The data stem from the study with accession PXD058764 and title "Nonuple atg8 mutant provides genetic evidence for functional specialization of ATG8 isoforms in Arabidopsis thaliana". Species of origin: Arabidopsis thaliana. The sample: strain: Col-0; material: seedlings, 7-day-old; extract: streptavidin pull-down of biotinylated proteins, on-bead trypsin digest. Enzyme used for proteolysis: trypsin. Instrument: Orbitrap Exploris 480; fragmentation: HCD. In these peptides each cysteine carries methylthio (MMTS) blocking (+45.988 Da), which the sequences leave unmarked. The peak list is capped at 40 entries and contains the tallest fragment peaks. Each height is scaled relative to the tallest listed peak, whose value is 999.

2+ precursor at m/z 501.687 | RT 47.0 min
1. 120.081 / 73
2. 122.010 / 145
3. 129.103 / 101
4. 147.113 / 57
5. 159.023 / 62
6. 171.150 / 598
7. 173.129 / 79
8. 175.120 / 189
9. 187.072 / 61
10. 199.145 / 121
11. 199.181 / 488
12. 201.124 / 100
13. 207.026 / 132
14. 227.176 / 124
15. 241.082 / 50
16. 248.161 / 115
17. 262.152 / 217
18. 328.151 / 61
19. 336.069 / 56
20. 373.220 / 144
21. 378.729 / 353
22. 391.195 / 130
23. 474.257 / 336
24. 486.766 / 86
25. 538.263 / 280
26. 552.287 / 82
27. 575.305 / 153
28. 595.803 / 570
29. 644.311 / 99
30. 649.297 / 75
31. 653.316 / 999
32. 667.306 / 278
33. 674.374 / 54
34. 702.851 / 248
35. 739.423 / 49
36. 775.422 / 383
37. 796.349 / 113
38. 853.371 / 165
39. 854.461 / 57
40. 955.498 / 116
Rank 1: CGEEFESR (confidence 0.99)
Mods: only the fixed ones; Calculated mass: 1001.3583 Da; Explained intensity: 24%; Residues the ladder does not order: none
Peak annotations: 120.081: Imm-F | 122.010: a1 | 175.120: y1 | 207.026: b2 | 262.152: y2 | 336.069: b3 | 391.195: y3 | 538.263: y4 | 649.297: y5-H2O | 667.306: y5 | 796.349: y6 | 853.371: y7